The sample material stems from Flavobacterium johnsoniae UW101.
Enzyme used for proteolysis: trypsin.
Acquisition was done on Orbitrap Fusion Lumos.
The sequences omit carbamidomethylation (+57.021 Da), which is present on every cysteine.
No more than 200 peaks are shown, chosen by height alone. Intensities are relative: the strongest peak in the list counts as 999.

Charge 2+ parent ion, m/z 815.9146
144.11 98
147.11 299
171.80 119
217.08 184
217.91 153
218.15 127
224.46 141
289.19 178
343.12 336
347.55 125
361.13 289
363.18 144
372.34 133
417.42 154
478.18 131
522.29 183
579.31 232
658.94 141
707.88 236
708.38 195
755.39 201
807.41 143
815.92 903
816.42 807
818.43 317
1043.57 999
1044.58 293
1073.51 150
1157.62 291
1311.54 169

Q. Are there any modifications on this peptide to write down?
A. No modification to report.

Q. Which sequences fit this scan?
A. {"TDGSINPKDALTEAAK": "very high, 99%"}

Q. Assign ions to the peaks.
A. y_1 (147.11); b_2 (217.08); y_2 (218.15); y_3 (289.19); b_4-H2O (343.12); b_4 (361.13); y_10²⁺ (522.29); y_11²⁺ (579.31); y_14²⁺ (707.88); y_14²⁺ iso1 (708.38); precursor-NH3²⁺ (807.41); precursor²⁺ (815.92); precursor²⁺ iso1 (816.42); y_8 (818.43); y_10 (1043.57); y_10 iso1 (1044.58); y_11 (1157.62)

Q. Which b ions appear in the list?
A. b2 and b4.

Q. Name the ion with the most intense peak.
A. The ion at m/z 1043.57 is y_10, corresponding to the last 10 residues (PKDALTEAAK), charge 1+.

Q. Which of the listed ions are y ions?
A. y1, y2, y3, y8, y10, y11 and y14.